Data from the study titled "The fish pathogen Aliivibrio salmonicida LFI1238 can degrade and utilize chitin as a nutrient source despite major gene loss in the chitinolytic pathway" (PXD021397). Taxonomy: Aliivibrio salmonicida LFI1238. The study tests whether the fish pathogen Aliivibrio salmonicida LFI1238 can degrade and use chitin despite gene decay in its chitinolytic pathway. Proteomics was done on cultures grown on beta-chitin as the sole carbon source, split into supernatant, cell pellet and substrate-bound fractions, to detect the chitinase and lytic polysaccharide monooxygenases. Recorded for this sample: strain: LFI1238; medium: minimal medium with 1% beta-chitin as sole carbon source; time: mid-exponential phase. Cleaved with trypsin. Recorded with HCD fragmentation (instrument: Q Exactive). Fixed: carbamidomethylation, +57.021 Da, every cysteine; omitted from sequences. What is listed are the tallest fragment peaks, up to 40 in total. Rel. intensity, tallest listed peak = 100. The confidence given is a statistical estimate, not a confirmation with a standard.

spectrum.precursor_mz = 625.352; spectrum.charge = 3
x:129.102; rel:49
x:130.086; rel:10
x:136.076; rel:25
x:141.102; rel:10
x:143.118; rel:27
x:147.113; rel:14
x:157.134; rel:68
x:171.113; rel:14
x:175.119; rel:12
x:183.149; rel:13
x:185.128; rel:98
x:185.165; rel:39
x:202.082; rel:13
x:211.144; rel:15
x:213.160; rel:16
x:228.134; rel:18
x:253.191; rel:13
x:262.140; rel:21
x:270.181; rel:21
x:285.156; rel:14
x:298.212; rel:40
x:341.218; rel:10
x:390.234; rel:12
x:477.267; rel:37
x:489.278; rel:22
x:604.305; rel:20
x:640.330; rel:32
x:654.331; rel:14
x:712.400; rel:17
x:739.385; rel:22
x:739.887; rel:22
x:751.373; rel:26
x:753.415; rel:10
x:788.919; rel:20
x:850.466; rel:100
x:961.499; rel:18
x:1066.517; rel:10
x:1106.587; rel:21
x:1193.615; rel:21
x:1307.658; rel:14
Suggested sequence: LAIVGLNSGAQPLYSKDK, near certain, 99%
Monoisotopic mass: 1873.0309 Da
Intensity explained: 87%
Taxon: Aliivibrio salmonicida
Labelled peaks: 147.113 y1+, 262.140 y2+, 390.234 y3+, 477.267 y4+, 640.330 y5+, 753.415 y6+, 850.466 y7+, 1106.587 y10+, 1193.615 y11+, 1307.658 y12+, 654.331 y12++, 739.385 y14++, 788.919 y15++, 185.128 b2+, 298.212 b3+, 129.102 y1-H2O+, 130.086 y1-NH3+, 961.499 y8-NH3+, 157.134 a2+, 143.118 int(GL-CO), 171.113 int(GL), 183.149 int(PL-CO), 185.165 int(IV-CO), 202.082 int(NS), 211.144 int(PL), 213.160 int(IV), 228.134 int(LN), 270.181 int(IVG), 285.156 int(GLN), 341.218 int(AIVG), 136.076 imm. Y, 739.887 y14++ isotope